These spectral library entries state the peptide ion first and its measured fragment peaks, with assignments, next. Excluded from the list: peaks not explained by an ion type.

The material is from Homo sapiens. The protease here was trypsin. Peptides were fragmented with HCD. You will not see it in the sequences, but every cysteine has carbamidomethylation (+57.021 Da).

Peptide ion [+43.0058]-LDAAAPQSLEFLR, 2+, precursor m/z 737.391
120.081 14 Imm-F
129.103 10 a1+
157.097 9 b1+
175.119 11 y1+
258.108 6 internal-DAA
272.124 30 b2+
315.164 6 a3+
343.161 63 b3+
414.198 64 b4+
435.271 3 y3+
485.235 6 b5+
495.274 17 y8++
530.791 5 y9++
764.431 3 y6+
989.541 100 y8+
1060.581 28 y9+
1131.624 13 y10+
ID confidence: high